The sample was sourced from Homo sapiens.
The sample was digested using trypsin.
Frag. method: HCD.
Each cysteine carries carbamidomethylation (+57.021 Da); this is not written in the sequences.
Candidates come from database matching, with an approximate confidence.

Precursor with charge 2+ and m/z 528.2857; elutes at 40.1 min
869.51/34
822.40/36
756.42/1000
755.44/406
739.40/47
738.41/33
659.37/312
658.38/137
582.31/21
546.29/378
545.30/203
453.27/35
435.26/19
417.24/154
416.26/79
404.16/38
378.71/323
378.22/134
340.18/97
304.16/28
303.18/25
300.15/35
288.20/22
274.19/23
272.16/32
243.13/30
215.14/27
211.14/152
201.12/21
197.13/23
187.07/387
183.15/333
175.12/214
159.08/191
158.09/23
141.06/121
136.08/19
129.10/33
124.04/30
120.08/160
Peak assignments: {"175.12": "y1", "304.16": "y2", "417.24": "y3", "546.29": "y4", "659.37": "y5", "756.42": "y6", "378.71": "y6++", "869.51": "y7", "435.26": "y7++", "187.07": "b2", "300.15": "b3", "158.09": "y1-NH3", "738.41": "y6-H2O", "739.40": "y6-NH3", "159.08": "a2", "272.16": "a3", "183.15": "int(IP-CO)", "211.14": "int(IP)", "215.14": "int(EI-CO)", "243.13": "int(EI)", "340.18": "int(EIP)", "453.27": "int(EIPL)", "582.31": "int(PLELQ[Deamidated])"}
Candidates, best first:
1. GEIPLELQ[Deamidated]R, 99%
Modified residues: deamidation on Q8
Monoisotopic mass: 1054.5659 Da
Error: -8.5 ppm
Matched intensity: 72%
Source protein: UBX domain-containing protein 2B (UBXN2B, Q14CS0)
Protein's organism: Homo sapiens
Observed mass: 1054.557 Da